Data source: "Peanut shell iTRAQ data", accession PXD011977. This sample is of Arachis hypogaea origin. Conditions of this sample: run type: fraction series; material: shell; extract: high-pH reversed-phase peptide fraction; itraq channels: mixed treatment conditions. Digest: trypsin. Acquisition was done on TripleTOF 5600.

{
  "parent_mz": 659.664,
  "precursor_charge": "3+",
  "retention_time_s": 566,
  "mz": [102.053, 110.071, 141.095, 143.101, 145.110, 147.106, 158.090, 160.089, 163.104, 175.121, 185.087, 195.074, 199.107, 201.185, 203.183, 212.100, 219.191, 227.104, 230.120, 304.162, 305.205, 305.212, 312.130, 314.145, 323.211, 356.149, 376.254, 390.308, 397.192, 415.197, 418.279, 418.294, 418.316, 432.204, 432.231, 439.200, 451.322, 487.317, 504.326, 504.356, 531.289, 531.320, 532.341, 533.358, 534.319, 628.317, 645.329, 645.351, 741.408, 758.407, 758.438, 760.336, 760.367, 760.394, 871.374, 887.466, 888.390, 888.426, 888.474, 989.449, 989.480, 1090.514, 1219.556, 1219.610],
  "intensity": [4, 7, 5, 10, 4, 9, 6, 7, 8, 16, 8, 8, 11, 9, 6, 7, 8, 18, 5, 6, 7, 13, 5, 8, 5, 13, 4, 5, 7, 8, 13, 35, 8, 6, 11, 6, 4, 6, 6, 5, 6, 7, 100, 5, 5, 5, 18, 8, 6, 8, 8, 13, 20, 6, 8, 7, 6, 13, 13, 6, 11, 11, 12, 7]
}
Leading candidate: [iTRAQ8plex]-INPEETTQDNVQER (secure, 99%)
Mods: an iTRAQ 8-plex tag on the N-terminus; Formula: C74[13C]7H133N24[15N]O32; Monoisotopic mass: 1975.9754 Da; Explained intensity: 55%; Bonds covered: 11 of 13; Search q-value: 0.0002; Residues the ladder does not order: P3-E4, V11-Q12
Fragment annotation: y(1)-NH3 (158.09), y(1) (175.12), int. PE-CO (199.11), int. PE (227.10), y(2) (304.16), intact tag (305.21), int. PEE (356.15), a(1) (390.31), y(3)-NH3 (415.20), b(1) (418.29), y(4) (531.29), b(2) (532.34), y(5)-NH3 (628.32), y(5) (645.33), b(4)-NH3 (741.41), b(4) (758.44), y(6) (760.37), y(7)-NH3 (871.37), b(5) (887.47), y(7) (888.43), y(8) (989.48), y(9) (1090.51), y(10) (1219.56)